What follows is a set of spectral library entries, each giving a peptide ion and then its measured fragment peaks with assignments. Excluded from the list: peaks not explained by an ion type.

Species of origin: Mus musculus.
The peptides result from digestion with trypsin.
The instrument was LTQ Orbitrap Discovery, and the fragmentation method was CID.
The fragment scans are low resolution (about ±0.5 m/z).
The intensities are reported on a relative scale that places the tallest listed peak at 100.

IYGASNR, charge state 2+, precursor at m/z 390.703
136.10 7 Imm-Y
249.18 26 a2
277.11 20 b2
447.39 4 y4
504.30 100 y5
505.32 21 y5 M+1
667.37 8 y6
668.42 2 y6 M+1
Match probability: 98%

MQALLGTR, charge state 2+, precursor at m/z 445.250
175.15 3 y1
243.15 9 b2-NH3
260.08 25 b2
276.24 3 y2
331.21 15 b3
333.29 23 y3
436.64 38 parent-H2O++
557.31 8 b5
559.40 20 y5
560.43 3 y5 M+1
614.32 3 b6
630.42 100 y6
631.41 5 y6 M+1
758.53 10 y7
Match probability: 98%

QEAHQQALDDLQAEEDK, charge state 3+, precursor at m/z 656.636
262.23 17 y2
391.25 16 y3
397.30 15 b7++
445.04 50 b8-H2O++
502.35 39 b9-H2O++ or y4-H2O
520.27 26 y4
559.82 71 b10-H2O++
568.86 36 b10++
573.34 20 y5-H2O
588.46 14 y10++
591.39 100 y5
592.44 45 y5 M+1
594.39 27 b5
625.46 37 b11++
719.52 67 y6
720.57 37 y6 M+1
722.39 18 b6
725.14 24 b13++
752.22 17 y13++
793.42 13 b7
832.51 32 y7
833.49 15 y7 M+1
854.11 23 b15++
911.61 18 b16++ or y16-H2O++
947.42 45 y8
948.45 16 y8 M+1
1062.55 66 y9
1063.60 39 y9 M+1
1175.59 19 y10
Match probability: 99%